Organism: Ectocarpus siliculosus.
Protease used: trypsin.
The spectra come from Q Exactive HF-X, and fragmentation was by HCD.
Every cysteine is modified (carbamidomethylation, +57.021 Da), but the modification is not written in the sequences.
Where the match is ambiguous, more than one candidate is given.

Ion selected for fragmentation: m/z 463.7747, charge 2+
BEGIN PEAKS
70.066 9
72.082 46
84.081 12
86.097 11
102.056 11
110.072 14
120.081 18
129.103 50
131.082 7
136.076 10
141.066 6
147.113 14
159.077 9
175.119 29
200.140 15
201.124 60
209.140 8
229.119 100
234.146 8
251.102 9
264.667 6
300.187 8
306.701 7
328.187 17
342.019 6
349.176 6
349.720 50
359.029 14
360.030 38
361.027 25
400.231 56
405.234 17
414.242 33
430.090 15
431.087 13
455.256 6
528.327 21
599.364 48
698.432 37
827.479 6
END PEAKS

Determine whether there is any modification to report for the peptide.
No modification to report.

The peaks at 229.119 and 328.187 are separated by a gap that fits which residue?
The spacing comes out at 99.068. That corresponds to valine (V), residue mass 99.068.

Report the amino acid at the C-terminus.
It is arginine (R).

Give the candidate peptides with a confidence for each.
VEVAKPQR - 99%

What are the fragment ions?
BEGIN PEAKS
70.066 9 immonium P
72.082 46 immonium V
84.081 12 immonium K-NH3
86.097 11 ?
102.056 11 immonium E
110.072 14 ?
120.081 18 ?
129.103 50 ?
131.082 7 ?
136.076 10 ?
141.066 6 ?
147.113 14 ?
159.077 9 ?
175.119 29 y1
200.140 15 int. AK
201.124 60 a2
209.140 8 ?
229.119 100 b2
234.146 8 ?
251.102 9 ?
264.667 6 y4 2+
300.187 8 y5 2+
306.701 7 ?
328.187 17 b3
342.019 6 ?
349.176 6 ?
349.720 50 y6 2+
359.029 14 ?
360.030 38 ?
361.027 25 ?
400.231 56 y3
405.234 17 y7-H2O 2+
414.242 33 y7 2+
430.090 15 ?
431.087 13 ?
455.256 6 ?
528.327 21 y4
599.364 48 y5
698.432 37 y6
827.479 6 y7
END PEAKS

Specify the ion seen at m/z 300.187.
Assignment for m/z 300.187: y5 2+, i.e. the last 5 residues (AKPQR), charge 2+.